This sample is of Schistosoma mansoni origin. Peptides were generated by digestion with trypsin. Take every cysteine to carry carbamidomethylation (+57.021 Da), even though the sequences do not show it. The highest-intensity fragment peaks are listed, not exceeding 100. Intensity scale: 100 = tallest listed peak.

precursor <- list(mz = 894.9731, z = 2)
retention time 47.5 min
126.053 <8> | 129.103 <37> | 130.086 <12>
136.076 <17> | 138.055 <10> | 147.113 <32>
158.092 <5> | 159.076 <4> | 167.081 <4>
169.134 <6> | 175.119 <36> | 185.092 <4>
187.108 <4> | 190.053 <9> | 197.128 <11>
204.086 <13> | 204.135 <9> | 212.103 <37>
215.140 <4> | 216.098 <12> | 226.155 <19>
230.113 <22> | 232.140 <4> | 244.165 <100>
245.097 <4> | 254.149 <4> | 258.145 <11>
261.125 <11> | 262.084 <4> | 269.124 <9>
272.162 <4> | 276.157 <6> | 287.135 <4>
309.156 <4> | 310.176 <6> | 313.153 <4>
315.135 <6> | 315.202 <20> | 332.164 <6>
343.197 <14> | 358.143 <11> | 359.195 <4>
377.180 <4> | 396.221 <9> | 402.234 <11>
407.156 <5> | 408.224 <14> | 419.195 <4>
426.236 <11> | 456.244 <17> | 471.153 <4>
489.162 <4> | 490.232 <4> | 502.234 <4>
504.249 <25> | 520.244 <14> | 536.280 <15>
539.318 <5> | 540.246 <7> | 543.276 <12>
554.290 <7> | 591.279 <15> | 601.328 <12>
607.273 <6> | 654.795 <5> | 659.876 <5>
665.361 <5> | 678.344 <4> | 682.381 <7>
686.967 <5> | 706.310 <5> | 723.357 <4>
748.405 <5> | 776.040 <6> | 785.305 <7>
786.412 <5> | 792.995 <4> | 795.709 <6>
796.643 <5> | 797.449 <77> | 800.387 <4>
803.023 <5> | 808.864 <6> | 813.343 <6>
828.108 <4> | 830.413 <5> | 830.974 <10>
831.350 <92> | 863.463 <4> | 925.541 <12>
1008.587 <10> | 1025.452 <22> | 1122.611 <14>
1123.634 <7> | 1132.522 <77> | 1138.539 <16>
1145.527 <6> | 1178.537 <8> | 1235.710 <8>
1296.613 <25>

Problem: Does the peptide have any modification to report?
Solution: Yes, it is modified: oxidation on M5 and oxidation on M8.

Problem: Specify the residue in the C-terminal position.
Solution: Lysine (K).

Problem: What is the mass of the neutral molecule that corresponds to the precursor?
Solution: 1787.932 Da, found by subtracting 1.00728 from the m/z and multiplying the difference by 2.

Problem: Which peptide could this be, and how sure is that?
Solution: ASALM(ox)LNM(ox)KPVAQSAPK [confident]

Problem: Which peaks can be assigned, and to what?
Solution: 129.103 -> y1-H2O, 130.086 -> y1-NH3, 147.113 -> y1, 159.076 -> b2, 212.103 -> b3-H2O, 226.155 -> y2-H2O, 230.113 -> b3, 244.165 -> y2, 254.149 -> int SAL-H2O, 269.124 -> int AQS-H2O, 272.162 -> int SAL, 287.135 -> int AQS, 315.202 -> y3, 332.164 -> int ALM(ox), 343.197 -> b4, 396.221 -> int PVAQ, 402.234 -> y4, 419.195 -> int SALM(ox), 426.236 -> b5-CH4SO, 490.232 -> b5, 539.318 -> b6-CH4SO, 554.290 -> int PVAQSA, 601.328 -> y6, 682.381 -> y7-H2O, 797.449 -> y8, 925.541 -> y9, 1008.587 -> y10-CH4SO, 1235.710 -> y12-CH4SO

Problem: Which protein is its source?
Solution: Large ribosomal subunit protein eL28 (G4VSC8), residues 114 to 130.

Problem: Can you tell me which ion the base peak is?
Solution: The peak at m/z 244.165 is assigned to y2, which represents the last 2 residues (PK), charge 1+.